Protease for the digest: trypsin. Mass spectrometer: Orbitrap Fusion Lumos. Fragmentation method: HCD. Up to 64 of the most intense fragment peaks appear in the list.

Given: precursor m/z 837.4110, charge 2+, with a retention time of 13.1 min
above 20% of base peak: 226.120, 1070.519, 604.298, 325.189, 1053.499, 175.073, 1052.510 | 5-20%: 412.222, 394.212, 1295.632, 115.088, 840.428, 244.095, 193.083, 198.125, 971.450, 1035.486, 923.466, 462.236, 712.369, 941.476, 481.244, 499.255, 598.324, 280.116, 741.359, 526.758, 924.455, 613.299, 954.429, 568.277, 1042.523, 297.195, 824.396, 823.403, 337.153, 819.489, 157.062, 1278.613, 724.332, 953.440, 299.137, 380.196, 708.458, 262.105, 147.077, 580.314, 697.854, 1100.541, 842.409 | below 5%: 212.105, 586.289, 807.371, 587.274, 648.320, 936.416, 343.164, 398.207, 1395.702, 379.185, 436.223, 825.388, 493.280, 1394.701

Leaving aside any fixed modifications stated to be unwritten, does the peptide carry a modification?
Nope.

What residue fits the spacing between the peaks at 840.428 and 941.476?
A residue mass of 101.048, that of threonine (T), matches the observed gap of 101.048.

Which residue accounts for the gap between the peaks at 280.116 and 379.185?
The separation is 99.069, consistent with valine (V) at residue mass 99.068.

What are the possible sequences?
1) VPNSSLNQTEPQVSSS - 99%

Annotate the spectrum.
175.07 = y2-18 | 193.08 = y2 | 198.13 = int(PQ-28) | 212.11 = int(PN) | 226.12 = int(PQ) | 262.11 = y3-18 | 280.12 = y3 | 299.14 = int(PNS) | 325.19 = int(PQV) | 379.19 = y4 | 380.20 = b4-18 | 398.21 = b4 | 412.22 = int(PQVS) | 499.26 = int(PNSSL) | 580.31 = b6-18 | 586.29 = y6-18 | 587.27 = y6-17 | 598.32 = b6 | 604.30 = y6 | 613.30 = int(PNSSLN) | 712.37 = b7 | 823.40 = b8-17 | 840.43 = b8 | 923.47 = b9-18 | 924.46 = b9-17 | 941.48 = b9 | 1042.52 = a10 | 1052.51 = b10-18 | 1053.50 = b10-17 | 1070.52 = b10 | 1278.61 = b12-17 | 1295.63 = b12 | 1394.70 = b13 | 1395.70 = b13 iso1

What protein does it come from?
Dual E2 ubiquitin-conjugating enzyme/E3 ubiquitin-protein ligase BIRC6 (A0A4X1TAP8), residues 4292 to 4307; number of other genes with the same peptide: 21.